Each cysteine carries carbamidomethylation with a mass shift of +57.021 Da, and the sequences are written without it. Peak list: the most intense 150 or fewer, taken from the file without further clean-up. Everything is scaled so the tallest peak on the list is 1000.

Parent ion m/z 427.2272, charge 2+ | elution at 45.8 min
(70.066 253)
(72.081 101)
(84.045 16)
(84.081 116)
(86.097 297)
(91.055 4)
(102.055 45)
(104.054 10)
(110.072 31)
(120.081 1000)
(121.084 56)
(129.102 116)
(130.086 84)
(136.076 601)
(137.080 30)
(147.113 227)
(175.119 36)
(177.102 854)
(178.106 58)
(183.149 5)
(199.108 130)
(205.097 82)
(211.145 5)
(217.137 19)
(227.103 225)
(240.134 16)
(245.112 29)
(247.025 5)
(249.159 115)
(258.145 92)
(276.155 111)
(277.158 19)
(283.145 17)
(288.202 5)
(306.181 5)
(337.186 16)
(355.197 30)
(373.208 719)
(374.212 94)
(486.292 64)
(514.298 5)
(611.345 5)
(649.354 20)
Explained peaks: 70.066 immonium P | 84.045 immonium E-H2O | 84.081 immonium K-NH3 | 86.097 immonium L/I | 102.055 immonium E | 120.081 immonium F | 121.084 immonium F M+1 | 129.102 y1-H2O | 130.086 y1-NH3 | 136.076 immonium Y | 137.080 immonium Y M+1 | 147.113 y1 | 177.102 a2 | 178.106 a2 M+1 | 183.149 int IP-CO | 199.108 int PE-CO | 205.097 b2 | 211.145 int IP | 227.103 int PE | 258.145 y2-H2O | 276.155 y2 | 277.158 y2 M+1 | 355.197 y3-H2O | 373.208 y3 | 374.212 y3 M+1 | 486.292 y4 | 649.354 y5
Likeliest peptide: GFYIPEK 0.99
Modified residues: none; Precursor mass error: +2.0 ppm; Intensity explained: 93%; Backbone bonds with an ion: 5 of 6; Neutral mass: 852.440 Da

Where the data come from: Sample species: Arabidopsis thaliana. Conditions of this sample: strain: Col-0; material: roots; treatment: naphthyl acetic acid; dose: 5 µM; time: 3 days after treatment (17 days growth); medium: 0.3x Murashige and Skoog, 1% sucrose, liquid; extract: anti-GFP co-immunoprecipitation of crosslinked microsomes. The proteins had been digested by trypsin. Instrument = Q Exactive.